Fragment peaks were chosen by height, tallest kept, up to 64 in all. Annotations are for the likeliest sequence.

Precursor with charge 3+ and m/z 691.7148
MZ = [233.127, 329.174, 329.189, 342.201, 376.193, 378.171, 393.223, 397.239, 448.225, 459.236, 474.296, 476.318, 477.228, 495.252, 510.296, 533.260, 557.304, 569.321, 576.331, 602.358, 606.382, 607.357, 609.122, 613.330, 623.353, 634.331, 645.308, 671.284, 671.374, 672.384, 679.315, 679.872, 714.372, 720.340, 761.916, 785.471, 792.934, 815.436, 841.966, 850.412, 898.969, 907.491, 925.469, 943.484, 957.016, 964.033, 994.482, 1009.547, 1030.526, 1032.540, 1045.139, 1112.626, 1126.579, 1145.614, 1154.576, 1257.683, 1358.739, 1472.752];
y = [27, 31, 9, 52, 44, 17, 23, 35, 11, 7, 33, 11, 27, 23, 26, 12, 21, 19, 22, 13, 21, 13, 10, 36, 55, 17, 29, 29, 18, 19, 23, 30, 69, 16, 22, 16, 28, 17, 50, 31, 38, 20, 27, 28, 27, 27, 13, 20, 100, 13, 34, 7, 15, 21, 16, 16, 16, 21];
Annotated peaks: y5+ = 613.330 | y6+ = 714.372 | y7+ = 815.436 | y8+ = 943.484 | y9+ = 1030.526 | y14++ = 792.934 | b3+ = 376.193 | b5+ = 602.358 | y8-H2O+ = 925.469 | y10-NH3+ = 1126.579 | b10-H2O+ = 1112.626 | internal-LDI = 342.201
Best hit: FLDILNTLISQTTHDLTK (confidence 90%)
Monoisotopic mass: 2072.1154 Da
Explained intensity: 30%
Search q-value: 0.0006
Source protein: Dynein axonemal heavy chain 8 (Dnah8, Q91XQ0)
Residues: 1970-1987
Species: Mus musculus
Observed mass: 2072.123 Da

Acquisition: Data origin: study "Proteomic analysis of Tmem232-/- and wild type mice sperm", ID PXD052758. Sampled organism(s): Mus musculus. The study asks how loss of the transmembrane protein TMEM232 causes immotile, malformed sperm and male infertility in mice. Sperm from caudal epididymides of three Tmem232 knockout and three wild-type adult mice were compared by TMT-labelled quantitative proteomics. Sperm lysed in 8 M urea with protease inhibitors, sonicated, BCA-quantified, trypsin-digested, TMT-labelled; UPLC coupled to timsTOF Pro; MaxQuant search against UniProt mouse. Conditions of this sample: material: sperm from caudal epididymis; time: 8 weeks old; multiplexed genotypes: Tmem232 knockout and wild type. enzyme=trypsin. Instrument for these spectra: timsTOF Pro. Multiply charged fragments may be listed at their singly charged m/z, since the data were charge-deconvoluted.